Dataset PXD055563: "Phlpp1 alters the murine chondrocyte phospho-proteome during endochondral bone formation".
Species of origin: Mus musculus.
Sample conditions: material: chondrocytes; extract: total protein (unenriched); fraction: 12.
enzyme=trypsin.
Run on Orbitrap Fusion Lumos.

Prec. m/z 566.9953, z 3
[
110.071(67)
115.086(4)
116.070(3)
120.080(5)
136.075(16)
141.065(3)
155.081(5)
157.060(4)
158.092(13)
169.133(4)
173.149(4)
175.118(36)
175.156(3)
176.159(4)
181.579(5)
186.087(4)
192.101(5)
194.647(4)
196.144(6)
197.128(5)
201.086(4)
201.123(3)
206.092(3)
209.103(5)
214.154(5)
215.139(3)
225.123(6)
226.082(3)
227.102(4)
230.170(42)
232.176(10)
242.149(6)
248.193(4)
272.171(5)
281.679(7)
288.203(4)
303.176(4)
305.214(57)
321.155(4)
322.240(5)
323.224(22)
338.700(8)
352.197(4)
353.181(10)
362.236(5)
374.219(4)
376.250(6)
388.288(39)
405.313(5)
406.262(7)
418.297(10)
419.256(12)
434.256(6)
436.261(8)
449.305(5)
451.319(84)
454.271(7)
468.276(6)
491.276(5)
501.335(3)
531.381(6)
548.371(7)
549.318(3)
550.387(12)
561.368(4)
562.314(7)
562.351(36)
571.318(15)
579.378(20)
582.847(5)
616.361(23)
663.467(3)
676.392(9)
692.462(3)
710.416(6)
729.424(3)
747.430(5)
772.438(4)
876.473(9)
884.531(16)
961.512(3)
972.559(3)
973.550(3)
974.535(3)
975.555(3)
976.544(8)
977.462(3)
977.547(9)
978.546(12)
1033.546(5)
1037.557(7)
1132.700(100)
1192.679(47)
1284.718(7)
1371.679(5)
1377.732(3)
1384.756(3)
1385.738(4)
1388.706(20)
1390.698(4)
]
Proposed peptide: K[TMTpro]ENAELMQK[TMTpro]
Probability: 90%
Modified residues: a TMTpro tag on K1 and a TMTpro tag on K9
Calculated monoisotopic mass: 1697.9631 Da
Precursor error: +0.5 ppm
Intensity explained: 24%
Backbone bonds with an ion: 7 of 8
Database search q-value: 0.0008
Protein: Transport and Golgi organization protein 1 homolog (Mia3, Q8BI84)
Position in protein: 1252-1260
Organism: Mus musculus
Residues whose order the peaks leave open: K1-E2
Fragment ions: 281.679 = b2++, 305.214 = cleaved tag, 338.700 = b3++, 374.219 = b4++, 405.313 = a1, 451.319 = y1, 561.368 = y2-H2O, 562.351 = b2, 579.378 = y2, 676.392 = b3, 710.416 = y3, 729.424 = b4-H2O, 747.430 = b4, 876.473 = b5